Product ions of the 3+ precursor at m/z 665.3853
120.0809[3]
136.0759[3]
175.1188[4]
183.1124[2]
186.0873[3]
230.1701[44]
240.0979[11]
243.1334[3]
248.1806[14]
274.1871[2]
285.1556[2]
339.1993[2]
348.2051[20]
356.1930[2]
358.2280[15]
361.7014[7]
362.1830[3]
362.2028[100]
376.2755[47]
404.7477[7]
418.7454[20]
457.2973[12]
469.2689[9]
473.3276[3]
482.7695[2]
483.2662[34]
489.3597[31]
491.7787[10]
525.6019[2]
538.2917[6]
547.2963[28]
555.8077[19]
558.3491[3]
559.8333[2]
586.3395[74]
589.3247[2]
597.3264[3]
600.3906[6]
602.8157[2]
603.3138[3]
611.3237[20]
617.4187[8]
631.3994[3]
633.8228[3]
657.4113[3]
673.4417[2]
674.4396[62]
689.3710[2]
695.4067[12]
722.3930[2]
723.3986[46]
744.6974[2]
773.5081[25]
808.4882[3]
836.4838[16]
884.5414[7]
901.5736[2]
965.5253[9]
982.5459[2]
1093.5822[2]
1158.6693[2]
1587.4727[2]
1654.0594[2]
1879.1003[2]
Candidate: (+229.16)-QVEHLEQQVGQLK(+229.16) (0.99)
Mods: a TMT 6/10/11-plex tag on the N-terminus and a TMT 6/10/11-plex tag on K13
Chemical formula: C82[13C]8H150N22[15N]2O26
Theoretical neutral mass: 1993.1362 Da
Error: -1.1 ppm
Share of listed intensity explained: 81%
Cleavages seen: 12 of 12
From protein: Involucrin (IVL, P07476)
Measured neutral mass: 1993.134 Da
Fragment annotation: b4²⁺ (362.2028), b3 (586.3395), y4 (674.4396), y1 (376.2755), b4 (723.3986), intact tag (230.1701), b6²⁺ (483.2662), y2 (489.3597), b7²⁺ (547.2963), y5 (773.5081), b8²⁺ (611.3237), b5²⁺ (418.7454), b5 (836.4838), b1 (358.2280), b2 (457.2973), a4 (695.4067), b6 (965.5253), y3 (617.4187), y6-NH3 (884.5414), y3-NH3 (600.3906), b7-H2O²⁺ (538.2917), LE internal (243.1334), b8-NH3²⁺ M+1 (603.3138), y4-NH3 (657.4113), a3 (558.3491), a5 (808.4882), GQ internal (186.0873), b10²⁺ (689.3710), y8 (1158.6693), b8-NH3²⁺ (602.8157), y6 (901.5736), b7 (1093.5822), QQV internal (356.1930), QVG internal (285.1556)

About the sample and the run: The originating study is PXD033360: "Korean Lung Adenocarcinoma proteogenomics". The specimen is from Homo sapiens. Protease used: trypsin. Instrument and fragmentation method: Q Exactive, HCD.